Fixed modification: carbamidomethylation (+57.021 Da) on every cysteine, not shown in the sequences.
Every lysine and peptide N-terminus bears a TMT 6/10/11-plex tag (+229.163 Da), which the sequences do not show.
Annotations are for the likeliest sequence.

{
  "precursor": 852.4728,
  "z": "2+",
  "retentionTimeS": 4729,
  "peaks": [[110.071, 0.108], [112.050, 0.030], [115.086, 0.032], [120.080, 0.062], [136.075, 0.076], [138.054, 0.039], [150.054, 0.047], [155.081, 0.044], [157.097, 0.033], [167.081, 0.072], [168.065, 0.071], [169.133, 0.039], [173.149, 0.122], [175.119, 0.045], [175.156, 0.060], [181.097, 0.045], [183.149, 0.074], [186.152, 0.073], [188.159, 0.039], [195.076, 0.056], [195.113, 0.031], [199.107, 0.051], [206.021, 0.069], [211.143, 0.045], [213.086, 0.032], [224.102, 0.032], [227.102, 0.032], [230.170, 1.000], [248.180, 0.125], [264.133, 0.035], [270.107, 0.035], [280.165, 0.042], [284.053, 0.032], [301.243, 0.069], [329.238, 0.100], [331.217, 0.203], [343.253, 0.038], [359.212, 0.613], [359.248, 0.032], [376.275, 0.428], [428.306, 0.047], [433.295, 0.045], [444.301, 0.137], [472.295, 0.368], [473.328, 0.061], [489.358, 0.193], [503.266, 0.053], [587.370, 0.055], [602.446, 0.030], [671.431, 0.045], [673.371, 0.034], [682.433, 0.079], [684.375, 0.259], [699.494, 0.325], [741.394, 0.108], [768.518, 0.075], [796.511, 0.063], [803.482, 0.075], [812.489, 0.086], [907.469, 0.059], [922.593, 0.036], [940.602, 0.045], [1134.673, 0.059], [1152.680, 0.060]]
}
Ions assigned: 376.275 [y1+ +K] | 489.358 [y2+ +L] | 602.446 [y3+ +L] | 699.494 [y4+ +P] | 673.371 [y10++] | 359.212 [b1+ +E] | 472.295 [b2+ +L] | 684.375 [b4+ +PD] | 741.394 [b5+ +G] | 359.248 [y1-NH3+] | 768.518 [y5-H3PO4+] | 922.593 [y7-H3PO4+] | 1134.673 [y9-H3PO4+] | 907.469 [b7-H3PO4+] | 331.217 [a1+] | 444.301 [a2+] | 803.482 [precursor-H3PO4++] | 155.081 [int GP] | 183.149 [int LP-CO] | 211.143 [int LP] | 213.086 [int PD] | 270.107 [int PDG] | 230.170 [cleaved tag]
Candidate peptides:
- ELPDGPS[Phospho]PLLK (prob. 0.99)
Modifications: phosphorylation on S7; Molecular formula: C69[13C]8H129N14[15N]2O24P; Calculated monoisotopic mass: 1702.9312 Da; Precursor error: -0.1 ppm; Bonds covered: 8 of 10; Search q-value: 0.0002; Order not fixed by the main ion series: P3-D4, P6-S7

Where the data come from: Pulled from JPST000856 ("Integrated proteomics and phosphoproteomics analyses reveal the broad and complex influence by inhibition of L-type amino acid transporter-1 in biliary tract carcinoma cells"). The sample analysed here came from Homo sapiens. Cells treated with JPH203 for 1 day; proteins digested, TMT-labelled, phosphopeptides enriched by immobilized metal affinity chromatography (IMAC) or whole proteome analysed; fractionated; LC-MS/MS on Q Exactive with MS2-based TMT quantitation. Proteolytic enzyme: trypsin. Spectra were acquired on Q Exactive.